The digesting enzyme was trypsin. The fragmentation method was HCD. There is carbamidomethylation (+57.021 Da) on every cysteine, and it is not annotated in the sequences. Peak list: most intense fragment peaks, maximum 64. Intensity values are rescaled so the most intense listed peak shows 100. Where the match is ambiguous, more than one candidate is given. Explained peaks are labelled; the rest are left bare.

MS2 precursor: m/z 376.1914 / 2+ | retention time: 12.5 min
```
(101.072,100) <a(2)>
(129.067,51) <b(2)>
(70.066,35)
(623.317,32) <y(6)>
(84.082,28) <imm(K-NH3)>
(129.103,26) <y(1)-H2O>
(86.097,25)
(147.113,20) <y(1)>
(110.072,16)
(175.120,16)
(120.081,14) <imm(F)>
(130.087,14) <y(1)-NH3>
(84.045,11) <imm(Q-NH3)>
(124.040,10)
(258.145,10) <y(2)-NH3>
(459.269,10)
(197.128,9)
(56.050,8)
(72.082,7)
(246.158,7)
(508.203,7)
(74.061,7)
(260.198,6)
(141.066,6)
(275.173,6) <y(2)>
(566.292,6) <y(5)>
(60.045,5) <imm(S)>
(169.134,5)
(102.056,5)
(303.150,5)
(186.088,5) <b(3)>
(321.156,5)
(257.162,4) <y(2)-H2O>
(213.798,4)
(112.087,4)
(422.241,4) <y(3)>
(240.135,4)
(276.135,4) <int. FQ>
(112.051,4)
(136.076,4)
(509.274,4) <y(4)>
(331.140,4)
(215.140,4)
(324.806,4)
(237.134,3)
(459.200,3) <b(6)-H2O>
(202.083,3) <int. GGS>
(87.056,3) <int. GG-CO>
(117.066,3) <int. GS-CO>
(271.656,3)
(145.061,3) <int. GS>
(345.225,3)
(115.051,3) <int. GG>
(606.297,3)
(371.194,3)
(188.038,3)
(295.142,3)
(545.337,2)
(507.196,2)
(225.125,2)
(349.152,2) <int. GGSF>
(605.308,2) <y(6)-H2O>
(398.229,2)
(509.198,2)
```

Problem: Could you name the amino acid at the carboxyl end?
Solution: That is lysine (K).

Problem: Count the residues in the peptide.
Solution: Its length is 8 residues.

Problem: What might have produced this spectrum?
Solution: GAGGSFQK
Confidence: confident

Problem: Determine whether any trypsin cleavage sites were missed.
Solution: No site was missed.

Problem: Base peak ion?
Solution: That's a(2) at m/z 101.072, in other words the first 2 residues (GA), charge 1+, minus CO.

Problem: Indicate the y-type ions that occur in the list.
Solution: y1, y2, y3, y4, y5 and y6.

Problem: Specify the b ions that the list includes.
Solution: b2 and b3.